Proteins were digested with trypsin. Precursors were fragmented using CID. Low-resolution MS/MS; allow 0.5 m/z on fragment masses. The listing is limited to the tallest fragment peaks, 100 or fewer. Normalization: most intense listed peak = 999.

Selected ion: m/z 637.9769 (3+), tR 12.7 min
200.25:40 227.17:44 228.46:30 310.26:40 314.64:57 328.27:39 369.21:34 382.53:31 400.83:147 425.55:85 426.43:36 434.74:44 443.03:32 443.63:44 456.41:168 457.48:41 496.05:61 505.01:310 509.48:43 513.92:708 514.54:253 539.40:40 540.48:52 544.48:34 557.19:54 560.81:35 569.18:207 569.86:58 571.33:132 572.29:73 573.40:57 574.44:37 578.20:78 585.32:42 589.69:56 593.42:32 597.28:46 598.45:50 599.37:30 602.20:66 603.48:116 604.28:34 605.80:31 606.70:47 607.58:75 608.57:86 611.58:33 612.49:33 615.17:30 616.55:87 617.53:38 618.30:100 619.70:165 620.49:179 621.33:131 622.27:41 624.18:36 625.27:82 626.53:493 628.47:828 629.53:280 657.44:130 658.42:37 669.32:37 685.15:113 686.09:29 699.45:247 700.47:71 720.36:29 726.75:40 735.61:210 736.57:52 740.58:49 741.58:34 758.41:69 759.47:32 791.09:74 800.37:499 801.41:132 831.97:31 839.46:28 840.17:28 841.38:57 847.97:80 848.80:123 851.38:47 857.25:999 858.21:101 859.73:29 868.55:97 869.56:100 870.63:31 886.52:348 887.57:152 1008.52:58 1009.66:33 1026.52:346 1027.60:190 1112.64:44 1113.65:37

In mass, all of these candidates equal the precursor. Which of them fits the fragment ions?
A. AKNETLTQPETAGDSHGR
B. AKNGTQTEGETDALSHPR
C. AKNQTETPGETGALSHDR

A, that is, AKNETLTQPETAGDSHGR. Matched b and y ions: 27 for A, 10 for B and 13 for C.

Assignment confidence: 99%
Assignments:
m/z 200.25: b2+
m/z 369.21: y3+
m/z 400.83: y8++
m/z 456.41: y4+ or y9-H2O++
m/z 505.01: y10-H2O++
m/z 513.92: y10++
m/z 571.33: y5+
m/z 628.47: y12++ or y6+
m/z 657.44: b6+
m/z 658.42: b6+ isotope
m/z 685.15: y13++
m/z 699.45: y7+
m/z 700.47: y7+ isotope
m/z 735.61: y14++
m/z 758.41: b7+
m/z 759.47: b7+ isotope
m/z 800.37: y8+
m/z 801.41: y8+ isotope
m/z 857.25: y16++
m/z 868.55: b8-H2O+
m/z 869.56: b17++ or b8-NH3+
m/z 886.52: b8+
m/z 887.57: b8+ isotope
m/z 1026.52: y10+
m/z 1027.60: y10+ isotope
m/z 1112.64: b10+
m/z 1113.65: b10+ isotope